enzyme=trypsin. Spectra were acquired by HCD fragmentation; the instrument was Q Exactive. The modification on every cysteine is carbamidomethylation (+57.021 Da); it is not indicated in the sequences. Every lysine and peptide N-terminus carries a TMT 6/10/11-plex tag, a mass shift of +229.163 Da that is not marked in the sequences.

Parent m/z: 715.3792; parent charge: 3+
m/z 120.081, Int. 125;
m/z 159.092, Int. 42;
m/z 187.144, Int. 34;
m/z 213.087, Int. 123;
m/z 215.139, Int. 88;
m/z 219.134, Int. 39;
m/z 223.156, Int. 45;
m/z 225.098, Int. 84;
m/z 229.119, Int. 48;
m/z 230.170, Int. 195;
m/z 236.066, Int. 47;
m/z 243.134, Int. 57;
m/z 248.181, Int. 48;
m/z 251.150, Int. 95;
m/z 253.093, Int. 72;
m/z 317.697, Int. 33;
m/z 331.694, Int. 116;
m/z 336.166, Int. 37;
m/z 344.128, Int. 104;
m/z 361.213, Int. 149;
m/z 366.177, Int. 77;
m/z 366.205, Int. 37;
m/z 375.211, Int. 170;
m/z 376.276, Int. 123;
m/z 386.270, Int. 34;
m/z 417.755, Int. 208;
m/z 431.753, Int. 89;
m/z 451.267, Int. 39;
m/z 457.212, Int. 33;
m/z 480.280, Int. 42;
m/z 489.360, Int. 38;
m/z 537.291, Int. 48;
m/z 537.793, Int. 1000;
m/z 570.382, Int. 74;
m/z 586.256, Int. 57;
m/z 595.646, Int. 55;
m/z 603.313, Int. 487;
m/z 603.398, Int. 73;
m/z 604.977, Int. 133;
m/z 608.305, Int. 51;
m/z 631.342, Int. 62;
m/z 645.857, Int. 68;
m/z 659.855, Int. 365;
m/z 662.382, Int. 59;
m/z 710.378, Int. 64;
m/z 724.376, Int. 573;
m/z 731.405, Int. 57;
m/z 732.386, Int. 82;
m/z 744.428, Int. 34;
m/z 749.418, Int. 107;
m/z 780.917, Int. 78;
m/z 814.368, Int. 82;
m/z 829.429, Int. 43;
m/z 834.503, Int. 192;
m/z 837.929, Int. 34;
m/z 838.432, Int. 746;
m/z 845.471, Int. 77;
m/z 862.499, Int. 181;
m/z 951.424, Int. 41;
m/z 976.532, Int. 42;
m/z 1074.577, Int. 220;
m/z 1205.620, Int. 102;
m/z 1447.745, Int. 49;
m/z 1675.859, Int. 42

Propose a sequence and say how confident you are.
1. RFESIPDMLELDHLTV	firm, 99%

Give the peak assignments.
219.134 y2, 386.270 b1, 662.382 b3, 331.694 b3++, 749.418 b4, 375.211 b4++, 862.499 b5, 431.753 b5++, 480.280 b6++, 1074.577 b7, 537.793 b7++, 1205.620 b8, 603.313 b8++, 659.855 b9++, 1447.745 b10, 724.376 b10++, 780.917 b11++, 1675.859 b12, 838.432 b12++, 451.267 y4-H2O, 731.405 b4-H2O, 732.386 b4-NH3, 366.205 b4-H2O++, 845.471 b5-NH3, 829.429 b12-H2O++, 834.503 a5, 187.144 int(LT-CO), 213.087 int(PD), 215.139 int(LT), 223.156 int(HL-CO), 225.098 int(DH-CO), 229.119 int(LD), 243.134 int(LE), 251.150 int(HL), 253.093 int(DH), 344.128 int(PDM), 366.177 int(LDH), 457.212 int(IPDM), 586.256 int(PDMLE), 120.081 imm. F, 230.170 tag ion

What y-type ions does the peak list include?
y2.

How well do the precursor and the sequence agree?
Error in ppm: -1.3 (calculated m/z 715.3802).

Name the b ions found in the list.
b1, b3, b4, b5, b6, b7, b8, b9, b10, b11 and b12.

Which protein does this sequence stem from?
UTP--glucose-1-phosphate uridylyltransferase (UGP2, Q16851), residues 445 to 460.